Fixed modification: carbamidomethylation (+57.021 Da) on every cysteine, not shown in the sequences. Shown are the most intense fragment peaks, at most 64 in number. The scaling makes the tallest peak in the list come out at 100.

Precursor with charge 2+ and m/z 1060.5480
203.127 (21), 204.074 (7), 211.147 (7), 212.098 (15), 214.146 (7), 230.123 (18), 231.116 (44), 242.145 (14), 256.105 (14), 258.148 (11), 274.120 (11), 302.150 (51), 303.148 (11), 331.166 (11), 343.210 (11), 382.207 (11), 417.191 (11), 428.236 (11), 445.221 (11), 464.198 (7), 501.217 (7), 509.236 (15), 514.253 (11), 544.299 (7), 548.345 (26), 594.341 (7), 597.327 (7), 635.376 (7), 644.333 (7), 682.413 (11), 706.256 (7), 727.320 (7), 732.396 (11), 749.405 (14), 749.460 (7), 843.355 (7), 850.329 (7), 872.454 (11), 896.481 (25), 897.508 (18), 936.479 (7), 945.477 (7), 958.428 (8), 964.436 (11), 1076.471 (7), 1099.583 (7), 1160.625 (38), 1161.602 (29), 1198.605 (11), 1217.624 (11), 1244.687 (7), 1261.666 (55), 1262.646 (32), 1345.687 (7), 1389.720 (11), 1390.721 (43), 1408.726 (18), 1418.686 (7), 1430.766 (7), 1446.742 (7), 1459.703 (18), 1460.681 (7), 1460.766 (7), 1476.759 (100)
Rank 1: VMALQTSQTTYFNSFLLR (confidence 90%)
Formula: C96H150N24O28S; Monoisotopic mass: 2119.0772 Da; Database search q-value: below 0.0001
Fragment assignments:
203.127 21 ?
204.074 7 ?
211.147 7 ?
212.098 15 ?
214.146 7 ?
230.123 18 ?
231.116 44 b2
242.145 14 ?
256.105 14 ?
258.148 11 ?
274.120 11 ?
302.150 51 b3
303.148 11 ?
331.166 11 ?
343.210 11 ?
382.207 11 ?
417.191 11 ?
428.236 11 ?
445.221 11 ?
464.198 7 ?
501.217 7 ?
509.236 15 ?
514.253 11 ?
544.299 7 ?
548.345 26 y4
594.341 7 ?
597.327 7 ?
635.376 7 y5
644.333 7 b6
682.413 11 ?
706.256 7 ?
727.320 7 ?
732.396 11 y6-NH3
749.405 14 ?
749.460 7 ?
843.355 7 ?
850.329 7 ?
872.454 11 ?
896.481 25 y7
897.508 18 ?
936.479 7 y16-H2O^2+
945.477 7 y16^2+
958.428 8 ?
964.436 11 ?
1076.471 7 ?
1099.583 7 ?
1160.625 38 y9
1161.602 29 ?
1198.605 11 ?
1217.624 11 ?
1244.687 7 ?
1261.666 55 y10
1262.646 32 ?
1345.687 7 ?
1389.720 11 y11
1390.721 43 ?
1408.726 18 ?
1418.686 7 ?
1430.766 7 ?
1446.742 7 ?
1459.703 18 y12-NH3
1460.681 7 ?
1460.766 7 ?
1476.759 100 y12

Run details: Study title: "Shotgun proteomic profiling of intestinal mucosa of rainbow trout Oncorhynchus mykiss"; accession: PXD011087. The sample material stems from Oncorhynchus mykiss. Digest: trypsin. Data acquired on TripleTOF 5600.